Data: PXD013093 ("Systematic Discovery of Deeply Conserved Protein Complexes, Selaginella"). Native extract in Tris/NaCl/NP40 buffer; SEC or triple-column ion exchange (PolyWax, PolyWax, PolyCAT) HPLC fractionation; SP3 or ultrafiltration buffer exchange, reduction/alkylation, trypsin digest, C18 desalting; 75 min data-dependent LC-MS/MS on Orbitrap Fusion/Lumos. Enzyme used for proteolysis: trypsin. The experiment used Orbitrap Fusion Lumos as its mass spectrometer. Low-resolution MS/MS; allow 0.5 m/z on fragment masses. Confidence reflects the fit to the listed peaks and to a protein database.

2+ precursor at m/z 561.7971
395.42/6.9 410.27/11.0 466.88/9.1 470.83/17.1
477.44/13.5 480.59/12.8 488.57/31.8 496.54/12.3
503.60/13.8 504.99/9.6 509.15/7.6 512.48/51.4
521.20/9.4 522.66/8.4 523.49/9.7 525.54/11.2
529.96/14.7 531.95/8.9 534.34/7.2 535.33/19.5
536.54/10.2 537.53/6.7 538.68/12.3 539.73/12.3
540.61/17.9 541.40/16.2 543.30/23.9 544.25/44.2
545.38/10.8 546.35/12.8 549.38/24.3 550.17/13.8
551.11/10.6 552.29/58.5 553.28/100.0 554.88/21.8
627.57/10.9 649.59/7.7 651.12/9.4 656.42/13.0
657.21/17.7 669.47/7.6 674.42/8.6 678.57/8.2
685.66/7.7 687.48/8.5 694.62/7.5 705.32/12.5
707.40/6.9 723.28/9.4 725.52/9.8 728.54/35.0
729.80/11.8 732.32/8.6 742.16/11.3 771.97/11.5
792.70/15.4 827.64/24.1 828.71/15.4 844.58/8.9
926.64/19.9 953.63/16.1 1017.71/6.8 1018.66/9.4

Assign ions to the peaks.
| m/z | ion |
|---|---|
| 627.57 | y5 |
| 728.54 | y6 +T |
| 827.64 | y7 +V |
| 926.64 | y8 +V |
| 512.48 | y9^2 +P |
| 395.42 | b4 |
| 496.54 | b5 +T |
| 553.28 | precursor-H2O^2 |
| 828.71 | y7 M+1 |

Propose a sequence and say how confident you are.
VPVVTFGM(ox)EK - 99%

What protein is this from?
UDP-N-acetylmuramoyl-L-alanyl-D-glutamate--2,6-diaminopimelate ligase MurE homolog, chloroplastic (SELMODRAFT_148635, D8RNK3), residues 258 to 267 (not unique: other genes encoding it, 1).

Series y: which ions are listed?
y5, y6, y7, y8 and y9.